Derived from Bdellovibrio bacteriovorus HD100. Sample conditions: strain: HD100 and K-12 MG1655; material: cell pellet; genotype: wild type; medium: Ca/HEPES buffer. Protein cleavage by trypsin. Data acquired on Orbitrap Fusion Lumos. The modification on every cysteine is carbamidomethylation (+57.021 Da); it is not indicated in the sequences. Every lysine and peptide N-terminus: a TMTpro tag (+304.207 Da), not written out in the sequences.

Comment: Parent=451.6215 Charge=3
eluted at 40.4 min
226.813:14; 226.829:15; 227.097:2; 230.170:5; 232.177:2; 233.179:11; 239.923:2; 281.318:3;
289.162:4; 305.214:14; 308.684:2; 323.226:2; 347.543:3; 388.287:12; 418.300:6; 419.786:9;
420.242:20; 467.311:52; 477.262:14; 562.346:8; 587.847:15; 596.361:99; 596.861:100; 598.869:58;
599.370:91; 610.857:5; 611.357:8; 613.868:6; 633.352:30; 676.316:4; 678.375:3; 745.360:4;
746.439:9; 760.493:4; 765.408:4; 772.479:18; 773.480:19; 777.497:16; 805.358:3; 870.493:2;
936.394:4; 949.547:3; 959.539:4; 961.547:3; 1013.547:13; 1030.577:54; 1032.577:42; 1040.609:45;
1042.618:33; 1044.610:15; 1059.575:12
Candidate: DGVGIKR
Probability correct: 0.90
Modified residues: only the fixed ones
Bond coverage: 4 of 6
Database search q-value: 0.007
From protein: Uncharacterized protein (Bd0827, Q6MPM1)
Residues: 51-57
Species: Bdellovibrio bacteriovorus
Observed mass: 1351.843 Da
Fragment assignments: 305.214 intact tag; 420.242 b1; 467.311 y6 2+; 477.262 b2; 633.352 b4; 746.439 b5; 760.493 y4-NH3